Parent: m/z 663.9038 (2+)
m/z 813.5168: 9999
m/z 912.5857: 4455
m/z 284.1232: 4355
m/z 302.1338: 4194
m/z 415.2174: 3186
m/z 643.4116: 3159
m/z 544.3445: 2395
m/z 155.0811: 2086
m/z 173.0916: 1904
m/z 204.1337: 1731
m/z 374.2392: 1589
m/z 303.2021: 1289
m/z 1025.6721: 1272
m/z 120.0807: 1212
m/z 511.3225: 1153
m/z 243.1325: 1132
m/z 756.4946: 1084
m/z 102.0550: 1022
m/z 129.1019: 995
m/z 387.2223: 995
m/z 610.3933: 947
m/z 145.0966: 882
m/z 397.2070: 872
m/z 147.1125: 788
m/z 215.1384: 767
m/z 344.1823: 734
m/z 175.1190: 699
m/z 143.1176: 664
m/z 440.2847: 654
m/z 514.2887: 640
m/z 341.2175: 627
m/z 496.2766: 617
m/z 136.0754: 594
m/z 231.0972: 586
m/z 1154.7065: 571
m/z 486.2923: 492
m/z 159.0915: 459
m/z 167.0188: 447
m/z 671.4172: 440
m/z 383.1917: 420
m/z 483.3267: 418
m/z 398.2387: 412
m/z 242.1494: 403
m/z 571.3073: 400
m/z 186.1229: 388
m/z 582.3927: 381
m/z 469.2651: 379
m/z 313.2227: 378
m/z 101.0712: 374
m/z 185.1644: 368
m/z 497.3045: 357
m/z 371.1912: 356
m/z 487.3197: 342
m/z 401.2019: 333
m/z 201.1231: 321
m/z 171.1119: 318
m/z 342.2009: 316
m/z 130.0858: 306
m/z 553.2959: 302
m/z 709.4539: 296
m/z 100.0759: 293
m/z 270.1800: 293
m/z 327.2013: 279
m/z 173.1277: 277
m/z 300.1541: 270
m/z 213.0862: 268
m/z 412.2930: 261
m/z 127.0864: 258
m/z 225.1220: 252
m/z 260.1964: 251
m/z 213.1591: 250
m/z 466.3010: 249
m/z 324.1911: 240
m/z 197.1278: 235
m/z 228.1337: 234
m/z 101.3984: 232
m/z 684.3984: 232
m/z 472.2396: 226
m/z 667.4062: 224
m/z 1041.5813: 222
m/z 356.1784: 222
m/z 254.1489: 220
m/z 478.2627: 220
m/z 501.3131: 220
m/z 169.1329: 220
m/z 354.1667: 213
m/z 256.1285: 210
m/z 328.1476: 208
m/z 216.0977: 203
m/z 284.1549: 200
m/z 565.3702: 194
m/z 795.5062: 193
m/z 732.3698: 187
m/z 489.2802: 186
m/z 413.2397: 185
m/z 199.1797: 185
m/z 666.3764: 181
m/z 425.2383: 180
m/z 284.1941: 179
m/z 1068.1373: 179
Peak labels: imm. E = 102.0550, y1-H2O = 129.1019, y1-NH3 = 130.0858, int. GI-CO = 143.1176, a2 = 145.0966, y1 = 147.1125, b2-H2O = 155.0811, int. GI = 171.1119, b2 = 173.0916, int. LV-CO = 185.1644, y2-H2O = 186.1229, y2 = 204.1337, int. TE-H2O = 213.0862, int. LV = 213.1591, int. EL-CO = 215.1384, int. EL-H2O = 225.1220, int. AVG = 228.1337, int. TE = 231.0972, int. GLA = 242.1494, int. EL = 243.1325, int. LVG = 270.1800, b3-H2O = 284.1232, int. LAV = 284.1941, b3 = 302.1338, y3 = 303.2021, int. ELV-H2O = 324.1911, int. GIVG = 327.2013, int. VGLA = 341.2175, int. ELV = 342.2009, int. TEL = 344.1823, y4 = 374.2392, a4 = 387.2223, b4-H2O = 397.2070, b4 = 415.2174, a5 = 486.2923, y5 = 487.3197, b5-H2O = 496.2766, b5 = 514.2887, y6 = 544.3445, b6-H2O = 553.2959, b6 = 571.3073, y7 = 643.4116, b7-H2O = 666.3764, y8 = 756.4946, y9 = 813.5168, y10 = 912.5857, y11 = 1025.6721, y12 = 1154.7065
Putative peptide: ATELVGIVGLAVGK, probability 99%
Elemental formula: C60H107N15O18; Calculated monoisotopic mass: 1325.7919 Da; Error: +0.9 ppm; Cleavages seen: 12 of 13; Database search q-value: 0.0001

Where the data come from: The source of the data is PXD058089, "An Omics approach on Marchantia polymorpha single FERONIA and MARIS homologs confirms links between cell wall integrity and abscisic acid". The sample was obtained from Marchantia polymorpha. Conditions of this sample: run type: fraction series; material: thallus with rhizoids; pooled conditions: Tak-1, Tak-2, Mpfer-1, Mpmri-1; extract: strong cation exchange fractionation; fraction: SCX fraction 7. The digest was prepared with trypsin. MS2 spectra: HCD, acquired on Q Exactive Plus.